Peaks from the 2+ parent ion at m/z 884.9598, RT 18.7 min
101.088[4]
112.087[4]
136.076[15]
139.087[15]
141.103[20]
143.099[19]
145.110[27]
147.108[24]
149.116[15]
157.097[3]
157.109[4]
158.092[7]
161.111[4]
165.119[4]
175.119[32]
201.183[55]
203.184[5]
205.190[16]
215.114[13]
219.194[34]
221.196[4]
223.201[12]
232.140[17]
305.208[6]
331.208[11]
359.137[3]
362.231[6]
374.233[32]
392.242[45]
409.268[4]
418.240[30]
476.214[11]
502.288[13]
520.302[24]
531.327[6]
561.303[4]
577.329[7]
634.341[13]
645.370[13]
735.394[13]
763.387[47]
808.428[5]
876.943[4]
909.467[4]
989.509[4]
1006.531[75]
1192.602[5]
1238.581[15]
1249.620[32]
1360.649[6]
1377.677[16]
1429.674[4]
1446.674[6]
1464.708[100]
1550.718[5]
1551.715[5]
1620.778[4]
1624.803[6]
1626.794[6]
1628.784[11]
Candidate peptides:
1. [+304.2054]-SQGGEPTYNISVGR (99%)
Modified residues: an iTRAQ 8-plex tag on the N-terminus
Calculated monoisotopic mass: 1767.9058 Da
Error: -0.4 ppm
Explained intensity: 51%
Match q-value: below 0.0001
Protein: Profilin (A0A3Q1GJA8)
Residues: 91-104
Organism: Acanthochromis polyacanthus
Residues the ladder does not order: none
Ions assigned: imm R-17 = 112.087 | imm Y = 136.076 | int VG = 157.097 | y1-18 = 157.109 | y1-17 = 158.092 | y1 = 175.119 | y2-17 = 215.114 | y2 = 232.140 | y3 = 331.208 | b1 = 392.242 | y4 = 418.240 | int PTYN = 476.214 | b2-18 = 502.288 | b2 = 520.302 | y5 = 531.327 | b3 = 577.329 | b4 = 634.341 | y6 = 645.370 | a5 = 735.394 | b5 = 763.387 | y7 = 808.428 | y8 = 909.467 | y9-17 = 989.509 | y9 = 1006.531 | y11 = 1192.602 | b9 = 1238.581 | y12 = 1249.620 | y13-17 = 1360.649 | y13 = 1377.677

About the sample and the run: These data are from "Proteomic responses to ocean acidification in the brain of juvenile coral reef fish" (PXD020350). The sample was prepared from Acanthochromis polyacanthus. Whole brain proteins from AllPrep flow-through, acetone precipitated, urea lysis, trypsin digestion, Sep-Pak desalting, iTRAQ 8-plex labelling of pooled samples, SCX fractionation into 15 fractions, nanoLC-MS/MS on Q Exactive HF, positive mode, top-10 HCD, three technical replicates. Recorded for this sample: material: whole brain; time: juvenile, 5 weeks old; extract: protein, tryptic peptides, SCX fractionated; mixed channels: control and elevated CO2 (short-term, long-term, inter-generational) for sensitive and tolerant parental phenotypes. enzyme=trypsin. The measurements were made on Q Exactive HF.